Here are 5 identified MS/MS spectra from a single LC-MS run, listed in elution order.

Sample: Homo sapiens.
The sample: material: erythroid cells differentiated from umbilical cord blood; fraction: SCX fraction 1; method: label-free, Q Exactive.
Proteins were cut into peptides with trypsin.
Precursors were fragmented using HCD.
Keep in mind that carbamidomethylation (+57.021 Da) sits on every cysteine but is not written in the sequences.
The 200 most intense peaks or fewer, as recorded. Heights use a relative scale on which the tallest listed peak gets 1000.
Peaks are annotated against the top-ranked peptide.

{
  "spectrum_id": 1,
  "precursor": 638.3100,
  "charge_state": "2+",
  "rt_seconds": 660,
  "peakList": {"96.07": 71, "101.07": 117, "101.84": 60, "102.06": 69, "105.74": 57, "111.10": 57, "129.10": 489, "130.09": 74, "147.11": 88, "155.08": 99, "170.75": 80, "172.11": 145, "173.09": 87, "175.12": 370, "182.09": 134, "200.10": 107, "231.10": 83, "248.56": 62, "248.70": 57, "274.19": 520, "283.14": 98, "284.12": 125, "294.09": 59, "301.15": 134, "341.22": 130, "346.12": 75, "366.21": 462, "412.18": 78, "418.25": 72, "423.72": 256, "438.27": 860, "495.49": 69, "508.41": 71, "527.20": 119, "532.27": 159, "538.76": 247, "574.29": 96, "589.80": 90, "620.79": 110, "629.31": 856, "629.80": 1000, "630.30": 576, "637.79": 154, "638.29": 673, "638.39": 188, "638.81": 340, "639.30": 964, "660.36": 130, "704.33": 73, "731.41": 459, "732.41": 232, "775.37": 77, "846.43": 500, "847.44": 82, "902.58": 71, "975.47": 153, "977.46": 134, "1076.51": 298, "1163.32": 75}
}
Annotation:
101.07  a1+
102.06  immonium E
155.08  int. AT-H2O
172.11  a2+
173.09  int. AT
175.12  y1+
182.09  b2-H2O+
200.10  b2+
231.10  int. TE
274.19  y2+
283.14  b3-H2O+
284.12  b3-NH3+
301.15  b3+
346.12  int. TEN[Deamidated]
366.21  y6++
412.18  b4-H2O+
423.72  y7++
527.20  b5-H2O+
532.27  y4+
538.76  y9++
574.29  y10++
629.31  parent-H2O++
629.80  parent-NH3++
630.30  parent-NH3++ iso1
660.36  y5+
731.41  y6+
732.41  y6+ iso1
846.43  y7+
975.47  y8+
1076.51  y9+
Rank 1: QATEN[Deamidated]AKEEVR
Confidence: 0.99
Close rivals: none close

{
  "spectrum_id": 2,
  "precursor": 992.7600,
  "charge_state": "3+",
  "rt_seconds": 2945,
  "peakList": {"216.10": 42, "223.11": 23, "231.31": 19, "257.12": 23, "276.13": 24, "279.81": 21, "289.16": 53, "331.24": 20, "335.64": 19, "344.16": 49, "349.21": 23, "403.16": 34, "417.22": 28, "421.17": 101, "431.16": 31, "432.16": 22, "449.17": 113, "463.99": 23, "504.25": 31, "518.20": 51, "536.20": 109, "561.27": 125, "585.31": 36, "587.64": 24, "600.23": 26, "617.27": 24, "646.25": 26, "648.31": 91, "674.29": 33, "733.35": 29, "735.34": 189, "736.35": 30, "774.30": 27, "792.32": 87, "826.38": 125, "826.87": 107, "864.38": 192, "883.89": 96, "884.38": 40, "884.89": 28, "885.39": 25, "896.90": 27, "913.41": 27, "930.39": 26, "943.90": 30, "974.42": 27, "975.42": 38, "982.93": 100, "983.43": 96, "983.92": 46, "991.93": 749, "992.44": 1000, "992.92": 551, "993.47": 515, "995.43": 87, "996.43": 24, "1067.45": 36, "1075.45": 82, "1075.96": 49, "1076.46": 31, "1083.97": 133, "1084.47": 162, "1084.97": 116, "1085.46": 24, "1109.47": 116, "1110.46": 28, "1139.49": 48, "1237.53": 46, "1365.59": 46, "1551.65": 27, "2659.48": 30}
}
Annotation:
216.10  b2+
257.12  int. QQ
289.16  y3+
344.16  int. SQQ
417.22  y4+
449.17  b4-NH3+
504.25  y5+
536.20  b5-NH3+
561.27  y6+
617.27  int. PYNNQ
648.31  y7+
674.29  y13-H2O++
735.34  y8+
792.32  b7-NH3+
864.38  y9+
896.90  y17++
995.43  y10+
996.43  y10+ iso1
1075.45  y20-NH3++
1075.96  y20-NH3++ iso1
1076.46  y20-NH3++ iso2
1083.97  y20++
1084.47  y20++ iso1
1084.97  y20++ iso2
1109.47  y11+
1110.46  y11+ iso1
1139.49  y21-NH3++
1237.53  y12+
1365.59  y13+
Rank 1: QSSYSQQPYNNQGQQQNMESSGSQGGR picked at isotope +1
Confidence: 0.85
Close rivals: none close

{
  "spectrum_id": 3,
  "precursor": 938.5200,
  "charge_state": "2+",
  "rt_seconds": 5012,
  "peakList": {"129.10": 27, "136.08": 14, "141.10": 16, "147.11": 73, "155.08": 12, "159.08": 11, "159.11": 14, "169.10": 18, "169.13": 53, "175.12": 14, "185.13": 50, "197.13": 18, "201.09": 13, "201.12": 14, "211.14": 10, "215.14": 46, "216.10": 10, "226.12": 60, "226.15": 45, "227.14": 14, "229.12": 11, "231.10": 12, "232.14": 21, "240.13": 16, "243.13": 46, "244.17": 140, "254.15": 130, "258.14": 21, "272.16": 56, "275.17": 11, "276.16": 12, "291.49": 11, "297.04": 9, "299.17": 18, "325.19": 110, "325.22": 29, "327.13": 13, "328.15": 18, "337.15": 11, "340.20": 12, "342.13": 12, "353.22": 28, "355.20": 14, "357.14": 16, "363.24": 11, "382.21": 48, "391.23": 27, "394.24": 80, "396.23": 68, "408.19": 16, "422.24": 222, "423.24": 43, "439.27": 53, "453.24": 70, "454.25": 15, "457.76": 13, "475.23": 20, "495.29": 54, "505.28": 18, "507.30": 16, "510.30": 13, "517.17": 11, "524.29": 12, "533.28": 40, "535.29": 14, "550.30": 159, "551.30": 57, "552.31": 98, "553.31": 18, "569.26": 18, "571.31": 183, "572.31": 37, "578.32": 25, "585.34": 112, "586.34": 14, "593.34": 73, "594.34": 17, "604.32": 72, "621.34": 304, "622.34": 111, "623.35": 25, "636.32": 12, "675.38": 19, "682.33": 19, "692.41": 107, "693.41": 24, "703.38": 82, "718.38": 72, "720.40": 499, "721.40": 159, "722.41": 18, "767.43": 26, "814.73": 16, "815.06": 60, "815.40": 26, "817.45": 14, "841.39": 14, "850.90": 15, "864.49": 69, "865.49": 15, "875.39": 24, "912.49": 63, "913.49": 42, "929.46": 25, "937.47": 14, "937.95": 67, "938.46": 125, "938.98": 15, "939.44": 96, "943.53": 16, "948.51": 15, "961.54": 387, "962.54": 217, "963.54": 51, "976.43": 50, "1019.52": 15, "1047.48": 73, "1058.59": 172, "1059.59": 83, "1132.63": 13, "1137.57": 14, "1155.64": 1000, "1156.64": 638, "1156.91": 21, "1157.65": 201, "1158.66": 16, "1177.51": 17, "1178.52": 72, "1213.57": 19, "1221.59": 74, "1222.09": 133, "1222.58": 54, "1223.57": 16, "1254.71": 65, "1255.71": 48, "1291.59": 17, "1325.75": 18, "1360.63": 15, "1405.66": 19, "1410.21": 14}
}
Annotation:
129.10  y1-H2O+
141.10  a2+
147.11  y1+
155.08  int. GP
169.10  b2+
169.13  int. PV-CO
197.13  int. PV
226.12  b3+
226.15  y2-H2O+
227.14  y2-NH3+
231.10  int. TE
244.17  y2+
254.15  int. GPV
299.17  int. VQA
325.19  int. PVQ
328.15  int. PTE
355.20  y3-H2O+
382.21  int. GPVQ
391.23  int. VPPP
394.24  a5+
396.23  int. PVQA
422.24  b5+
423.24  b5+ iso1
495.29  int. PVQAV
533.28  b6-NH3+
550.30  b6+
551.30  b6+ iso1
571.31  y5+
578.32  y11++
585.34  int. PPPPPV
593.34  a7+
594.34  a7+ iso1
604.32  b7-NH3+
621.34  b7+
622.34  b7+ iso1
692.41  a8+
693.41  a8+ iso1
703.38  b8-NH3+
720.40  b8+
767.43  y7+
864.49  y8+
865.49  y8+ iso1
943.53  y9-H2O+
961.54  y9+
962.54  y9+ iso1
963.54  y9+ iso2
1058.59  y10+
1059.59  y10+ iso1
1155.64  y11+
1156.64  y11+ iso1
1157.65  y11+ iso2
1158.66  y11+ iso3
1254.71  y12+
1255.71  y12+ iso1
1325.75  y13+
Rank 1: PAGPVQAVPPPPPVPTEPK picked at isotope +1
Confidence: 0.90
Close rivals: none close

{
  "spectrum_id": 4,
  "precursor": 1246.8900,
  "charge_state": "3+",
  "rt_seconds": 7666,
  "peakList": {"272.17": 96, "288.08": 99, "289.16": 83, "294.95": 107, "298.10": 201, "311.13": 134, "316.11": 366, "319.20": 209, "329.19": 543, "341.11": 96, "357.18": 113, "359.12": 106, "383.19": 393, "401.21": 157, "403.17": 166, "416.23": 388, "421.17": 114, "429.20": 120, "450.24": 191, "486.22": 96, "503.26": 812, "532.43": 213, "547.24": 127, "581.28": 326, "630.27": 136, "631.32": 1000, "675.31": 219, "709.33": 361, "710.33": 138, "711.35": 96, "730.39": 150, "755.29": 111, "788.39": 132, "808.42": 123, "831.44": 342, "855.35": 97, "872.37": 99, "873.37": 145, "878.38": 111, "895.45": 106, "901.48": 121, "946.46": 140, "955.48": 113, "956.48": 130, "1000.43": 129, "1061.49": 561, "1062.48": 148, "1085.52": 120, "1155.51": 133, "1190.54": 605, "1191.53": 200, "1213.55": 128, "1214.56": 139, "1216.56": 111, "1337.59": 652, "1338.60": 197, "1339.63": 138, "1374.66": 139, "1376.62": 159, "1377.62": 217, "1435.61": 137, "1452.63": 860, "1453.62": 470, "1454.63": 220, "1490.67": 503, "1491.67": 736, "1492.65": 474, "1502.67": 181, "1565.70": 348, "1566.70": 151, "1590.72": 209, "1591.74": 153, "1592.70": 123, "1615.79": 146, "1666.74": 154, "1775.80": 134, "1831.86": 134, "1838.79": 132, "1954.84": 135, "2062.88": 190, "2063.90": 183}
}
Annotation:
272.17  y2+
288.08  int. GDD
329.19  y3+
357.18  b3+
359.12  int. ADGD
416.23  y4+
429.20  int. AEEV
486.22  b4+
503.26  y5+
631.32  y6+
730.39  y7+
755.29  b7-H2O+
831.44  y8+
855.35  b8-NH3+
872.37  b8+
873.37  b8+ iso1
946.46  y9+
1000.43  b9+
1061.49  y10+
1190.54  y11+
1191.53  y11+ iso1
1337.59  y12+
1338.60  y12+ iso1
1435.61  y13-NH3+
1452.63  y13+
1453.62  y13+ iso1
1454.63  y13+ iso2
1565.70  y14+
1566.70  y14+ iso1
1666.74  y15+
1838.79  y17+
Rank 1: LDQEGDDVQTAAEEVLADGDTLDFEDDTVQSSGPR picked at isotope +1
Confidence: 0.90
Close rivals: none close

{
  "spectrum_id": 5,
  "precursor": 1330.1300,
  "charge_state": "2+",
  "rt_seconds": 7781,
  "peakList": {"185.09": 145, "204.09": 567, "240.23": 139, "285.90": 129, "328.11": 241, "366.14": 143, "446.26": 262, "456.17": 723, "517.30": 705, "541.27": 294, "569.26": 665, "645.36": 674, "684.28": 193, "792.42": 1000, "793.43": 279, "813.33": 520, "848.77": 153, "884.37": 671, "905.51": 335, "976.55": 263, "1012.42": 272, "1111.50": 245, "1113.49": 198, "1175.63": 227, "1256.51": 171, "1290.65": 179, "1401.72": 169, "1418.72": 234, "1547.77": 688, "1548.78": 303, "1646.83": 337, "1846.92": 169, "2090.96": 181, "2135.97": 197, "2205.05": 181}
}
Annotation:
185.09  a2+
328.11  b3+
446.26  y4+
456.17  b5+
517.30  y5+
569.26  b6+
645.36  y6+
684.28  b7+
792.42  y7+
793.43  y7+ iso1
813.33  b8+
884.37  b9+
905.51  y8+
976.55  y9+
1012.42  b10+
1111.50  b11+
1175.63  y11+
1290.65  y12+
1401.72  y13-NH3+
1418.72  y13+
1547.77  y14+
1548.78  y14+ iso1
1646.83  y15+
Rank 1: DPDAGIDEAQVEQDAQALFQAGELK picked at isotope +1
Confidence: 0.90
Close rivals: none close